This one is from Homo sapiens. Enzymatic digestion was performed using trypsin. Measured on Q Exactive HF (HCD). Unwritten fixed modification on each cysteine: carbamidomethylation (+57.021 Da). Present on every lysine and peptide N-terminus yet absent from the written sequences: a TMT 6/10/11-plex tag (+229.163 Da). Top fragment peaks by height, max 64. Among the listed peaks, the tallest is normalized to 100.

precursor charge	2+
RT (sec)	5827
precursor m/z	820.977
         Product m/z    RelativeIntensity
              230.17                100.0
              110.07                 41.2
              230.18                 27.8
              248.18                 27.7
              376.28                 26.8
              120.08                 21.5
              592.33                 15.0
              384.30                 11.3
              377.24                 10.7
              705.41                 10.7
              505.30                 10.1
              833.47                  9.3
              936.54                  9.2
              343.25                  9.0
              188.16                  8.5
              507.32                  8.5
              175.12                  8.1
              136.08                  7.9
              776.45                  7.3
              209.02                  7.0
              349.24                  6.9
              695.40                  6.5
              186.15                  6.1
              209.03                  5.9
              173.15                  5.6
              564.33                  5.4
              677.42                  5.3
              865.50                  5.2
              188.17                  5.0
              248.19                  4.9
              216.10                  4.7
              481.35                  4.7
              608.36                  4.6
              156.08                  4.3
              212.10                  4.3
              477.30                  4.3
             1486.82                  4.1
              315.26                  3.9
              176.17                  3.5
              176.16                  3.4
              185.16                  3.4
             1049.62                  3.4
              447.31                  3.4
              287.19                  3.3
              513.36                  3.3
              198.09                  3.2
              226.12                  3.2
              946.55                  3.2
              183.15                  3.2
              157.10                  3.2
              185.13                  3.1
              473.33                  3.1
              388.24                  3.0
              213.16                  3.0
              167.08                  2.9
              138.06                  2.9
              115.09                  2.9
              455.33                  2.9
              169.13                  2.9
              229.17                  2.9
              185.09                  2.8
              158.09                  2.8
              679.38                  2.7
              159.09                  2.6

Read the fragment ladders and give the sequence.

For precursor m/z 820.977 and charge 2+: neutral mass 1639.939 Da.

y ladder (C-terminus first), start = water + proton (19.018):
y1 376.28: +357.26 = K(+229.16)
y2 507.32: +131.04 = M
y3 608.36: +101.04 = T
y4 695.40: +87.04 = S
y6 865.50: +170.10 = a mass that would fit A + V, or G + L/I
y7 936.54: +71.04 = A
y8 1049.62: +113.08 = L/I
Delta mass, final y ion to intact peptide (MH+): 591.33 = a stretch that the mass alone does not identify

Series: b; read from: N-terminus; start: a proton (1.007):
b1 377.24: +376.23 = F with the terminal +229.16
b2 505.30: +128.06 = Q
b3 592.33: +87.03 = S
b4 705.41: +113.08 = L/I
b5 776.45: +71.04 = A
b6 833.47: +57.02 = G
b7 946.55: +113.08 = L/I

Answer: the peptide is FQSIAGLSTMK, with calculated mass 1639.937 Da. Caveat: nothing in these steps tells L from I.

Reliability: near certain, 99%
Annotation: 120.08 Imm-F | 230.17 cleaved tag | 349.24 a1 | 376.28 y1 | 377.24 b1 | 477.30 a2 | 505.30 b2 | 507.32 y2 | 564.33 a3 | 592.33 b3 | 608.36 y3 | 677.42 a4 | 695.40 y4 | 705.41 b4 | 776.45 b5 | 833.47 b6 | 865.50 y6 | 936.54 y7 | 946.55 b7 | 1049.62 y8